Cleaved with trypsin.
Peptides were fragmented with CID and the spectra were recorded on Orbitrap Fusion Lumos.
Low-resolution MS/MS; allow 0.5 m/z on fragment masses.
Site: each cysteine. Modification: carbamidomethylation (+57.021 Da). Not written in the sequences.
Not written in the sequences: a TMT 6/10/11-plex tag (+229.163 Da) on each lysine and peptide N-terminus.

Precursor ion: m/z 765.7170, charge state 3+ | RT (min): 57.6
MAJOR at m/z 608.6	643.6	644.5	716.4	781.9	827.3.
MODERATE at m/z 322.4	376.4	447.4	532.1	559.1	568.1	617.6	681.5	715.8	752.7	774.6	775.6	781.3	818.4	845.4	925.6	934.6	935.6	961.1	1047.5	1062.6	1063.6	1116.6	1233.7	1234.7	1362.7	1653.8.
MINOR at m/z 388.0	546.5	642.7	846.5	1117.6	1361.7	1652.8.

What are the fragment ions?
322.4,y4++
376.4,y1+
388.0,y5++
447.4,y2+
532.1,y7++
546.5,y3+
559.1,b8-H2O++
568.1,b8++
608.6,b9-H2O++
617.6,b9++
643.6,y4+
644.5,y4+ 13C
681.5,b10++
716.4,b4+
774.6,y5+
775.6,y5+ 13C
827.3,b12++
845.4,b5+
846.5,b5+ 13C
934.6,y6+
935.6,y6+ 13C
1047.5,b7+
1062.6,y7+
1116.6,b8-H2O+
1117.6,b8-H2O+ 13C
1233.7,b9+
1361.7,b10+
1652.8,b12+

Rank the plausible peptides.
TEQQESDSVQCMPVAK (confidence 0.99)

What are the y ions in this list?
y1, y2, y3, y4, y5, y6 and y7.